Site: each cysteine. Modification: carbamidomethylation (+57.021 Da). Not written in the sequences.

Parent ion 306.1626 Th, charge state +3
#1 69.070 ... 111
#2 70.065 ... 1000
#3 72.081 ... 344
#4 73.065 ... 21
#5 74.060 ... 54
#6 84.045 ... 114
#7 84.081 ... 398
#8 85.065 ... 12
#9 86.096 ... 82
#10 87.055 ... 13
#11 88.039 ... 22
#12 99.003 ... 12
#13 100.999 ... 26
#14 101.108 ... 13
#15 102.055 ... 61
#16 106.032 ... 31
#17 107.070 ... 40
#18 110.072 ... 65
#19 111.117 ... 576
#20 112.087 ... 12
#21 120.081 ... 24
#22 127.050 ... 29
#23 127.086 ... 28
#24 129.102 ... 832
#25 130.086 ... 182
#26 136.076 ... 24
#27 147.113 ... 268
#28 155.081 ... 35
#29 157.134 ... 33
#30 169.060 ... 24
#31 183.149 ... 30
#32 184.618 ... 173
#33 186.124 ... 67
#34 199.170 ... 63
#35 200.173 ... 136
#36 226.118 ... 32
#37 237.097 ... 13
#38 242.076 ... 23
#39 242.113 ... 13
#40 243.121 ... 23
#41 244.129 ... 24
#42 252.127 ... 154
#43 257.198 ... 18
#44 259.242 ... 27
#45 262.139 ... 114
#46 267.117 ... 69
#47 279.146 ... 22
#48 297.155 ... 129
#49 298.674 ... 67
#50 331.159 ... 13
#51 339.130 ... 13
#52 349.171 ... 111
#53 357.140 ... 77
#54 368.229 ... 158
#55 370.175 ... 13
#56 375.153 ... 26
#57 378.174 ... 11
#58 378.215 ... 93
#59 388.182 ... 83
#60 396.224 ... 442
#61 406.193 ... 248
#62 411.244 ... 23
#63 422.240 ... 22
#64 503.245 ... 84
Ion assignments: 70.065 [imm. P], 129.102 [y(1)-H2O], 396.224 [b(4)-H2O], 84.081 [imm. K-NH3], 72.081 [imm. V], 147.113 [y(1)], 406.193 [y(4)], 130.086 [y(1)-NH3], 252.127 [y(5)^2+], 297.155 [b(3)-H2O], 84.045 [imm. E-H2O], 262.139 [y(2)], 349.171 [y(3)], 503.245 [y(5)], 388.182 [y(4)-H2O], 357.140 [int PGSD], 186.124 [int GK], 102.055 [a(1)], 74.060 [y(1)^2+], 155.081 [int PG], 127.086 [int PG-CO], 169.060 [b(2)-H2O], 244.129 [y(2)-H2O], 243.121 [y(5)-H2O^2+], 88.039 [imm. D], 242.113 [int PGS], 101.108 [imm. K], 331.159 [y(3)-H2O]
Proposed peptide: EGKVPGSDK
Confidence: 99%
Mods: none
Chemical formula: C38H65N11O15
Calculated mass: 915.4662 Da
Observed mass: 915.466 Da
Residues the ladder does not order: E1-V4

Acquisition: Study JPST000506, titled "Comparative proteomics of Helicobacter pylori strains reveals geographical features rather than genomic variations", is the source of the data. Recorded for this sample: organism: Helicobacter pylori. Digested with trypsin.